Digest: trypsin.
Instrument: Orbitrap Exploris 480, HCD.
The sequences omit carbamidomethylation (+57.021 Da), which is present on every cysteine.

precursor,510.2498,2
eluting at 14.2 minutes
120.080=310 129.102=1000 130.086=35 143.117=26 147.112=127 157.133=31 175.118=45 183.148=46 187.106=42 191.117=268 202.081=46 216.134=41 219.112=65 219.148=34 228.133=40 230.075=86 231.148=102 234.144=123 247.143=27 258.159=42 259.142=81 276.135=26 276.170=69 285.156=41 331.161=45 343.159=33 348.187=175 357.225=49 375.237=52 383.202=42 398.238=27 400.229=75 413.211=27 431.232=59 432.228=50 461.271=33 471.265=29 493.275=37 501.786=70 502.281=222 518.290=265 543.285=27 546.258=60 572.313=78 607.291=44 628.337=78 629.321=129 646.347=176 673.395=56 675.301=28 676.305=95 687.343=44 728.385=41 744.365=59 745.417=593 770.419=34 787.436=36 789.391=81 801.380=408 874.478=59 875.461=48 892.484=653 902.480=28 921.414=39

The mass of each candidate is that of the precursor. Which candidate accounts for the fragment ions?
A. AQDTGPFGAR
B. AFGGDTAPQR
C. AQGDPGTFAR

B, AFGGDTAPQR. Matched b and y fragment ions: 1 for A, 9 for B and 1 for C.

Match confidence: very strong
Peak annotations: y1 (175.118); y3 (400.229); y4 (471.265); y5 (572.313); y6 (687.343); y7 (744.365); y8 (801.380); b2 (219.112); b3 (276.135); y3-NH3 (383.202); a2 (191.117); int. GGD (230.075); Imm-F (120.080)